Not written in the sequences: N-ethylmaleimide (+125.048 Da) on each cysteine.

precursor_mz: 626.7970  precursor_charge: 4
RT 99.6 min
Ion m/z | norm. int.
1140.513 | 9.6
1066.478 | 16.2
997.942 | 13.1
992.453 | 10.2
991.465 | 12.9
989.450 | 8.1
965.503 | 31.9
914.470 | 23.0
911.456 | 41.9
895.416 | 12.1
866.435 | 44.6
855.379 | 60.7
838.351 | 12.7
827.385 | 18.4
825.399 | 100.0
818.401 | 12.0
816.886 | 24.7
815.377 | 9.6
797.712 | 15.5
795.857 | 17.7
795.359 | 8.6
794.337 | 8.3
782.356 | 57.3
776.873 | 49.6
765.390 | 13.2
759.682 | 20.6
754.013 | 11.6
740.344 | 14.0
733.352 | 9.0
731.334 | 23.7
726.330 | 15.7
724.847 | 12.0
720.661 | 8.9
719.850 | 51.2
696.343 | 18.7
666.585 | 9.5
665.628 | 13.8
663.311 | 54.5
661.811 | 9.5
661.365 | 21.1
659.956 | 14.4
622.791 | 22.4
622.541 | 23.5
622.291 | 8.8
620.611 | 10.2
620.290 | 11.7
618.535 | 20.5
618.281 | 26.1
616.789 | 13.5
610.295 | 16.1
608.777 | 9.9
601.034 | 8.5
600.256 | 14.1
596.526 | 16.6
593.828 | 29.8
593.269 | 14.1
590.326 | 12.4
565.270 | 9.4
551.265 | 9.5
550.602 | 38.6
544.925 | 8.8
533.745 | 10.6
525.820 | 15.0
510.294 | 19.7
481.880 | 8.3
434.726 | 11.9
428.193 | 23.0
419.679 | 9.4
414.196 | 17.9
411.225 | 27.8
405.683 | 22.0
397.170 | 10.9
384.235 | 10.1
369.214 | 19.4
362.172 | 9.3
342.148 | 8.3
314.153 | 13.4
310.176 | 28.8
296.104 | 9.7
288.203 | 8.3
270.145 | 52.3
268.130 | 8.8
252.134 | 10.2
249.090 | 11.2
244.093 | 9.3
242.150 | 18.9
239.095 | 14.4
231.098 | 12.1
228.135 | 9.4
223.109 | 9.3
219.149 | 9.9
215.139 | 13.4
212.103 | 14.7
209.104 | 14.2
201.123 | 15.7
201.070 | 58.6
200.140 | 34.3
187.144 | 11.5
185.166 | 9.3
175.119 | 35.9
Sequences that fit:
1. NLRENCPNLYRHEDDVTYK (prob. 0.99)
Chemical formula: C107H162N32O36S
Calculated monoisotopic mass: 2503.1550 Da
Intensity explained: 39%
Protein: Nuclear pore complex protein Nup154 (Nup154, Q9V463)
Position in protein: 840-858
Order taken from the database: N1-L2, E4-C6, Y10-H12, Y18-K19
What each peak is:
  310.18 y2
  411.23 y3
  510.29 y4
  740.34 y6
  663.31 y10 2+
  719.85 y11 2+
  776.87 y12 2+
  825.40 y13 2+
  550.60 y13 3+
  759.68 y17 3+
  228.14 b2
  384.24 b3
  855.38 b6
  428.19 b6 2+
  1066.48 b8
  533.75 b8 2+
  818.40 b12 2+
  997.94 b15 2+
  665.63 b15 3+
  816.89 y13-NH3 2+
  610.30 b5-NH3
  838.35 b6-NH3
  419.68 b6-NH3 2+
  200.14 a2
  827.39 a6
  622.29 precursor-H2O 4+
  622.54 precursor-NH3 4+
  622.79 precursor-NH3 4+ 13C

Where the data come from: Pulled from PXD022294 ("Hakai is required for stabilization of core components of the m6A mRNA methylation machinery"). The specimen is from Drosophila melanogaster. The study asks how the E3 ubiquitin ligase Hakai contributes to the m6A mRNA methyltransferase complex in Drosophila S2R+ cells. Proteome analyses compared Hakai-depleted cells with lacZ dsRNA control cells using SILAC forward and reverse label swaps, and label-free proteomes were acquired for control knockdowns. Experimental condition: strain: S2R+; material: cells; genotype: control knockdown (lacZ dsRNA). The protease here was trypsin. Instrument: Q Exactive Plus, HCD.